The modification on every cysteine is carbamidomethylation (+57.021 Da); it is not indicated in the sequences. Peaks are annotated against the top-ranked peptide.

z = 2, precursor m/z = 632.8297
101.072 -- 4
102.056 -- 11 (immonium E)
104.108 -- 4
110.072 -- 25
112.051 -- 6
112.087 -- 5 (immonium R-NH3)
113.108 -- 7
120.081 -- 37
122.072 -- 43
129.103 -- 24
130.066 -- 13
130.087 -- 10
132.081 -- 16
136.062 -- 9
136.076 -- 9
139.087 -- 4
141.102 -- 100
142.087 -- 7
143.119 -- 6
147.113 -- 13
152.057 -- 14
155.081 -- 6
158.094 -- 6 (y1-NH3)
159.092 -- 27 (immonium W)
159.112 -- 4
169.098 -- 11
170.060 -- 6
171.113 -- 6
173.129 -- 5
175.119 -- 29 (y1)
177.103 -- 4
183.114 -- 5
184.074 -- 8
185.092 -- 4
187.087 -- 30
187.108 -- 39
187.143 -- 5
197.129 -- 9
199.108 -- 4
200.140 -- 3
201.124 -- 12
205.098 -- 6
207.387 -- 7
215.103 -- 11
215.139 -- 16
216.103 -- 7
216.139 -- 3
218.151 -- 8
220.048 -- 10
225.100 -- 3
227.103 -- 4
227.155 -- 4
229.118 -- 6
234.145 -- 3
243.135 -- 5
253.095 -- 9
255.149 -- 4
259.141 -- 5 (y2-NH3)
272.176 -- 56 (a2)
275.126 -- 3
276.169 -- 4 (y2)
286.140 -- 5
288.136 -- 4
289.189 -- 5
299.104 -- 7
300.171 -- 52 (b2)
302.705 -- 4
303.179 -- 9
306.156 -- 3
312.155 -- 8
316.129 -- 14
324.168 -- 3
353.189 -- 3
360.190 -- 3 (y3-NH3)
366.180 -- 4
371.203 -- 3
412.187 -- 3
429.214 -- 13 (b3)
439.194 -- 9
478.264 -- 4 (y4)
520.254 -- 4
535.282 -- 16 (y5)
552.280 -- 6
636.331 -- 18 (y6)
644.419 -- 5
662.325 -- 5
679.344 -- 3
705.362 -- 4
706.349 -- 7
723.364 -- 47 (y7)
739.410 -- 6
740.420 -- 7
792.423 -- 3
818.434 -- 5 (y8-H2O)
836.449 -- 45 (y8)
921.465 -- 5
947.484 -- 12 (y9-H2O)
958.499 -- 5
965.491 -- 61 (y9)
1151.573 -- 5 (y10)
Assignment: LWELSTGTTTR (confidence 99%)
Modified residues: none
Elemental formula: C55H89N15O19
From protein: Small ribosomal subunit protein RACK1 (cpc-2, Q01369)
Residues: 89-99
Measured neutral mass: 1263.645 Da

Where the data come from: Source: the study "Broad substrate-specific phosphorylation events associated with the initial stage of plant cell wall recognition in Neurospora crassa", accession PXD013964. In terms of species, the sample is from Neurospora crassa. Proteolytic enzyme: trypsin. Spectrometer: Q Exactive.